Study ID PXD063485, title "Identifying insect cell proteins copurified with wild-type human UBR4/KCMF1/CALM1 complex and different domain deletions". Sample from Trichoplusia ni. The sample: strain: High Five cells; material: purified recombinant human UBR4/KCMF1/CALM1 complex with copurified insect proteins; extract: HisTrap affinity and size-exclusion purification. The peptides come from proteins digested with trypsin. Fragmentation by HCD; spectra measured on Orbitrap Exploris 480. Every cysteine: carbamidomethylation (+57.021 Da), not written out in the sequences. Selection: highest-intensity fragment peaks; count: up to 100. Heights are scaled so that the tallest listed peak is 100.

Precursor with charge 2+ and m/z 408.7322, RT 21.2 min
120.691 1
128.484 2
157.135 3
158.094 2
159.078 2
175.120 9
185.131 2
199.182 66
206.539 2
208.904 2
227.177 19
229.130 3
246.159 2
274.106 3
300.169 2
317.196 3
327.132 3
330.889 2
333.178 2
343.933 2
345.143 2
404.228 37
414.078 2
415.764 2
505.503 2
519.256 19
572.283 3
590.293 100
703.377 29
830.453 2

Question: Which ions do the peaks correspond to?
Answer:
175.120	y1
246.159	y2
317.196	y3
404.228	y4
519.256	y5
590.293	y6
703.377	y7
227.177	b2
158.094	y1-NH3
229.130	y2-NH3
300.169	y3-NH3
572.283	y6-H2O
199.182	a2
157.135	LA-CO internal
159.078	SA internal
185.131	LA internal
274.106	ADS internal
345.143	ADSA internal

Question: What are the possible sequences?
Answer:
  LLADSAAR, probability 99%

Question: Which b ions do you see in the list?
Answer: b2.

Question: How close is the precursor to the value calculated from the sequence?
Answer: That is an error of -0.3 ppm, since the calculated m/z is 408.7323.